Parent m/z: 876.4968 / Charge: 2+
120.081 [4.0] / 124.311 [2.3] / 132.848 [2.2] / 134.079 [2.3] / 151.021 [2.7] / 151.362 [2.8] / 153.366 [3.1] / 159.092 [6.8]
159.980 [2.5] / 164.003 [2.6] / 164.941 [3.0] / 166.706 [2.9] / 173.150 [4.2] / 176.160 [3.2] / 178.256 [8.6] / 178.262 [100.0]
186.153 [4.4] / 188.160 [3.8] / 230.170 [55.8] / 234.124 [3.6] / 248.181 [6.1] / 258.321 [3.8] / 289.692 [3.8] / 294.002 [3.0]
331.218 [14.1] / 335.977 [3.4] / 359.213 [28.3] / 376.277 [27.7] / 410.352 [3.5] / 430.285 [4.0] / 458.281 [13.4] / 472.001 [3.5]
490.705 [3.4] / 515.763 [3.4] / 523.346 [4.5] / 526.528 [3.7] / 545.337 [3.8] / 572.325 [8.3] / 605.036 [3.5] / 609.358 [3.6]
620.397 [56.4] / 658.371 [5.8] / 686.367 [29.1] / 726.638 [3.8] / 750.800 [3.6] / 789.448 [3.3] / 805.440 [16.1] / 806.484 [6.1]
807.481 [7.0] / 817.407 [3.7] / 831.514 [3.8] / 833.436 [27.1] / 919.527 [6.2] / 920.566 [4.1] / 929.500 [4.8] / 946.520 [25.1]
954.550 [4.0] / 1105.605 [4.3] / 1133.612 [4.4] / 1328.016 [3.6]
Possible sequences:
- [+229.1629]-EVNNFLWPFK[+229.1629], 0.99
Modifications: a TMT 6/10/11-plex tag on the N-terminus and a TMT 6/10/11-plex tag on K10; Calculated monoisotopic mass: 1750.9812 Da; Mass error: -1.2 ppm; Matched intensity: 58%; Bond coverage: 9 of 9; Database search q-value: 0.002; Precursor neutral mass: 1750.979 Da; Stretches of unproven order: none
Ion assignments: 620.397 = y3 | 230.170 = cleaved tag | 686.367 = b4 | 359.213 = b1 | 376.277 = y1 | 833.436 = b5 | 946.520 = b6 | 805.440 = a5 | 331.218 = a1 | 458.281 = b2 | 572.325 = b3 | 159.092 = imm W | 806.484 = y4 | 658.371 = a4 | 929.500 = b6-NH3 | 523.346 = y2 | 120.081 = imm F | 430.285 = a2 | 789.448 = y4-NH3

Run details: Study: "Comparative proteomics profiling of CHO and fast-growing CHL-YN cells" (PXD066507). Material from Cricetulus griseus was analysed. Sample details: tmt channels: CHO-K1-IgG cells, CHL-YN-IgG cells, lung tissue (triplicates); fraction: 23. Peptides were generated by digestion with trypsin. Instrument: Orbitrap Fusion Lumos (fragmentation by HCD).